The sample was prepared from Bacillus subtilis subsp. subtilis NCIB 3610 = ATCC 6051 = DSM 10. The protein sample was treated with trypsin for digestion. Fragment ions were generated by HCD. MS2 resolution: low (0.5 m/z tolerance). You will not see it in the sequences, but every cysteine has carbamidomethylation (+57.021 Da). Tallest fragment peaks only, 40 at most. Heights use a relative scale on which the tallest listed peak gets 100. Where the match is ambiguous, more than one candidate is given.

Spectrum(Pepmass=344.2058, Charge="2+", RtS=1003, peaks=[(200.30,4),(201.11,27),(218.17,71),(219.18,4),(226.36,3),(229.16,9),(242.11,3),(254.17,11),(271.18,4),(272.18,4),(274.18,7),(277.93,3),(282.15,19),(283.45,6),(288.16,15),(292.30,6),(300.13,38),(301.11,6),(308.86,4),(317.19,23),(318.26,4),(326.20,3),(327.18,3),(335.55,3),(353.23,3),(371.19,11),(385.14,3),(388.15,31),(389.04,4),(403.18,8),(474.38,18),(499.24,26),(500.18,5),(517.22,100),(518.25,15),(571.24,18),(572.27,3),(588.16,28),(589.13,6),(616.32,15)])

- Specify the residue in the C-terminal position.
  The residue is lysine (K).

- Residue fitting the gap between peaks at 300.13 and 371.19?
  The gap is 71.06, which matches alanine (A), residue mass 71.04.

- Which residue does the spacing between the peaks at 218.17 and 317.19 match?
  With a residue mass of 99.07, valine (V) matches the gap of 99.02.

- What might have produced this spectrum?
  {"AVEAVAK": "99%"}

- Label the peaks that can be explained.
  201.11 [y2-NH3], 218.17 [y2], 282.15 [b3-H2O], 300.13 [b3], 317.19 [y3], 353.23 [b4-H2O], 371.19 [b4], 388.15 [y4], 389.04 [y4 isotope], 499.24 [y5-H2O], 517.22 [y5], 518.25 [y5 isotope], 616.32 [y6]

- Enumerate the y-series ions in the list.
  y2, y3, y4, y5 and y6.

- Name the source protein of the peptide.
  GTP cyclohydrolase 1 (folE, P19465), residues 109 to 115.

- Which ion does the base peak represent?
  The signal at m/z 517.22 is annotated y5: the last 5 residues (EAVAK), charge 1+.